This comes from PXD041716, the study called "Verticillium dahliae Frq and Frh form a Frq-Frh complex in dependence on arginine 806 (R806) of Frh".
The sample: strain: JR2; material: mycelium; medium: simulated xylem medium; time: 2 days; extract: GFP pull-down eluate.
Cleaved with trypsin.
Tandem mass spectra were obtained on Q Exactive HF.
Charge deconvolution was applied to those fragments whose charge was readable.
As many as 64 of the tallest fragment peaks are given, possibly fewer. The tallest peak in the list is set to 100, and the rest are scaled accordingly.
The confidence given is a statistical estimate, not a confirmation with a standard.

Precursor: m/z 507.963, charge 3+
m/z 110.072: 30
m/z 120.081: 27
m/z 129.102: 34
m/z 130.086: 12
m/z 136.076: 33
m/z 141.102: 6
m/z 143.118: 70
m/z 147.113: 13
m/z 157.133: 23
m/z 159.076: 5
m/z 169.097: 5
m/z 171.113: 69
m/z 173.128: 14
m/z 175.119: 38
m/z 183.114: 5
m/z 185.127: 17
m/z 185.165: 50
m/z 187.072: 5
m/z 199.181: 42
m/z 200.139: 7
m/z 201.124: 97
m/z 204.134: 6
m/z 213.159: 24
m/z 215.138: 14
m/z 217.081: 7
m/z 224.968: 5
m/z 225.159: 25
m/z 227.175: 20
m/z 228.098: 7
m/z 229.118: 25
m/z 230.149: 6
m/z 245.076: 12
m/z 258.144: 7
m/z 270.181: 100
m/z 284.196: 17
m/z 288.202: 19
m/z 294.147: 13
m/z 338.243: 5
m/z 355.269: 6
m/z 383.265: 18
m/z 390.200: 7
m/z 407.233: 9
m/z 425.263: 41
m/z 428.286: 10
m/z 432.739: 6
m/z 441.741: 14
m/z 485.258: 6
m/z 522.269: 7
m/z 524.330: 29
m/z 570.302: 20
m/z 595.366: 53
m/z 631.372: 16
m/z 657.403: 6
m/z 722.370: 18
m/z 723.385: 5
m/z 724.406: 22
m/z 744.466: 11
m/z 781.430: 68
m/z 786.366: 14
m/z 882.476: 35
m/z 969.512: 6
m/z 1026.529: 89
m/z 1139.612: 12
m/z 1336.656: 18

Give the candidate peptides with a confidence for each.
GLVILGSTGEAVHLR [confident, 99%]

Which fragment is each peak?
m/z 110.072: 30 [H immonium]
m/z 120.081: 27 [?]
m/z 129.102: 34 [?]
m/z 130.086: 12 [?]
m/z 136.076: 33 [?]
m/z 141.102: 6 [?]
m/z 143.118: 70 [a2]
m/z 147.113: 13 [?]
m/z 157.133: 23 [?]
m/z 159.076: 5 [int TG]
m/z 169.097: 5 [?]
m/z 171.113: 69 [b2]
m/z 173.128: 14 [?]
m/z 175.119: 38 [y1]
m/z 183.114: 5 [?]
m/z 185.127: 17 [?]
m/z 185.165: 50 [int LV-CO]
m/z 187.072: 5 [int GE]
m/z 199.181: 42 [int IL-CO]
m/z 200.139: 7 [?]
m/z 201.124: 97 [?]
m/z 204.134: 6 [?]
m/z 213.159: 24 [int LV]
m/z 215.138: 14 [?]
m/z 217.081: 7 [?]
m/z 224.968: 5 [?]
m/z 225.159: 25 [?]
m/z 227.175: 20 [int IL]
m/z 228.098: 7 [?]
m/z 229.118: 25 [?]
m/z 230.149: 6 [?]
m/z 245.076: 12 [?]
m/z 258.144: 7 [int LGS]
m/z 270.181: 100 [b3]
m/z 284.196: 17 [int ILG]
m/z 288.202: 19 [y2]
m/z 294.147: 13 [?]
m/z 338.243: 5 [?]
m/z 355.269: 6 [a4]
m/z 383.265: 18 [b4]
m/z 390.200: 7 [?]
m/z 407.233: 9 [?]
m/z 425.263: 41 [y3]
m/z 428.286: 10 [?]
m/z 432.739: 6 [y8-H2O(2+)]
m/z 441.741: 14 [y8(2+)]
m/z 485.258: 6 [y9(2+)]
m/z 522.269: 7 [?]
m/z 524.330: 29 [y4]
m/z 570.302: 20 [?]
m/z 595.366: 53 [y5]
m/z 631.372: 16 [?]
m/z 657.403: 6 [?]
m/z 722.370: 18 [?]
m/z 723.385: 5 [?]
m/z 724.406: 22 [y6]
m/z 744.466: 11 [?]
m/z 781.430: 68 [y7]
m/z 786.366: 14 [?]
m/z 882.476: 35 [y8]
m/z 969.512: 6 [y9]
m/z 1026.529: 89 [y10]
m/z 1139.612: 12 [y11]
m/z 1336.656: 18 [?]

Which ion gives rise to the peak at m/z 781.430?
The ion at m/z 781.430 is y7, corresponding to the last 7 residues (GEAVHLR), charge 1+.